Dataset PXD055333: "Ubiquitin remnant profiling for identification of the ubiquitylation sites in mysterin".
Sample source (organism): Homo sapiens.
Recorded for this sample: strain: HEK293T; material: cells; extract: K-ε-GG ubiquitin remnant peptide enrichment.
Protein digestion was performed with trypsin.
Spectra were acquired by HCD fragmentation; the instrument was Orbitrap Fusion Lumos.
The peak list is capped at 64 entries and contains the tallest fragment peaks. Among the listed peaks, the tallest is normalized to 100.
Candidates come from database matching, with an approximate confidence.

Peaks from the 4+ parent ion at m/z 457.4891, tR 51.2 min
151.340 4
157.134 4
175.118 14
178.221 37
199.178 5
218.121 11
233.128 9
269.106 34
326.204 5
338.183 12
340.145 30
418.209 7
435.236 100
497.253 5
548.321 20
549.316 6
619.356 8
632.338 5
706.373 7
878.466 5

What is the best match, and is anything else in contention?
MHAPGK[GG]GLSQSALPYR
Est. probability: 0.99

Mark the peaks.
175.12 -> y1; 218.12 -> y3²⁺; 269.11 -> b2; 338.18 -> y2; 340.15 -> b3; 418.21 -> y3-NH3; 435.24 -> y3; 497.25 -> b9²⁺; 548.32 -> y4; 619.36 -> y5

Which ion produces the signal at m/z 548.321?
m/z 548.321 is assigned as y4, that is, the last 4 residues (LPYR), charge 1+.

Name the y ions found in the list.
y1, y2, y3, y4 and y5.

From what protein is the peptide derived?
Small ribosomal subunit protein uS15 (RPS13, P62277), residues 4 to 19.

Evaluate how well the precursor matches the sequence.
Theoretical m/z 457.4887; mass error +0.9 ppm.